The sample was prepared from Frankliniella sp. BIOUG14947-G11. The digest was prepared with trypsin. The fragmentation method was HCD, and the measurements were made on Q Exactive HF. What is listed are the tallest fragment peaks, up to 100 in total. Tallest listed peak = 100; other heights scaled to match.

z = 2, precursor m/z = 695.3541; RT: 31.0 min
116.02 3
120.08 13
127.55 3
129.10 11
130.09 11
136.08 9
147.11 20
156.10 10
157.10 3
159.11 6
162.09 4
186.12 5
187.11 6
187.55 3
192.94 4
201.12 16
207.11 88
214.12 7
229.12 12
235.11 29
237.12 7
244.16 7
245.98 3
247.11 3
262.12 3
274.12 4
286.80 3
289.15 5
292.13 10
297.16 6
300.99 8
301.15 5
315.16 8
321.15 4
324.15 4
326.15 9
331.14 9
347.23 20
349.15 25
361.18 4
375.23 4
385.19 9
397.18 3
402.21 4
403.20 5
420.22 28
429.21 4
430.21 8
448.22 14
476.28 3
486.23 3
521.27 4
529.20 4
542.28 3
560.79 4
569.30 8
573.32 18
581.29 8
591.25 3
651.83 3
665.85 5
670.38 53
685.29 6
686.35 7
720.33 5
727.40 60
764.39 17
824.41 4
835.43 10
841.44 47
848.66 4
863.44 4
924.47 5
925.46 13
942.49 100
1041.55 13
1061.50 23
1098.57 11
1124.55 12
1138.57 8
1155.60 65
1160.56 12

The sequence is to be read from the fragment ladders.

The precursor's neutral mass is 1388.694 Da, given m/z 695.3541 and charge 2+.

y series, read from the C-terminus, beginning at water plus a proton (19.018):
y1 147.11: +128.09 = K
y ion 347.23: +200.12 = a mass that would fit L/I + S, or T + V
y ion 476.28: +129.05 = E
y ion 573.32: +97.04 = P
y ion 670.38: +97.06 = P
y ion 727.40: +57.02 = G
y ion 841.44: +114.04 = N
y ion 942.49: +101.05 = T
y ion 1041.55: +99.06 = V
y ion 1098.57: +57.02 = G
y ion 1155.60: +57.03 = G
What remains between the final y ion and the whole peptide (MH+)? 234.10 = a mass that would fit A + Y, or F + S, or H + P

The b-ion series, read from the N-terminus, with a start of 1.007 (one proton):
b2 235.11: +234.10 = a mass that would fit A + Y, or F + S, or H + P
b3 292.13: +57.02 = G
b4 349.15: +57.02 = G
b5 448.22: +99.07 = V
b ion 720.33: +272.11 = a gap, not read here

The steps fix (234.10 Da)GGVTNGPPE(200.12 Da)K, where a mass stands for residues that they leave open.

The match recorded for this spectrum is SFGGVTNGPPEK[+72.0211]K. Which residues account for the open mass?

234.10 Da is SF, whose residues add up to 234.100.
200.12 Da is K[+72.0211], whose residues add up to 200.116.
Its calculated mass is 1388.694 Da, and the precursor gives 1388.694.

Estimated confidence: probable
Annotation: 120.08 F immonium, 129.10 y1-H2O, 130.09 y1-NH3, 147.11 y1, 157.10 int. GV, 201.12 int. VT, 207.11 a2, 214.12 int. GGV, 235.11 b2, 262.12 int. FGG, 274.12 b3-H2O, 292.13 b3, 297.16 int. VTN-H2O, 315.16 int. VTN, 321.15 a4, 324.15 int. PPE, 331.14 b4-H2O, 347.23 y2, 349.15 b4, 361.18 int. FGGV, 420.22 a5, 430.21 b5-H2O, 448.22 b5, 476.28 y3, 569.30 y11-H2O++, 573.32 y4, 651.83 y12++, 670.38 y5, 686.35 precursor-H2O++, 720.33 b8, 727.40 y6, 824.41 y7-NH3, 841.44 y7, 924.47 y8-H2O, 925.46 y8-NH3, 942.49 y8, 1041.55 y9, 1098.57 y10, 1138.57 y11-NH3, 1155.60 y11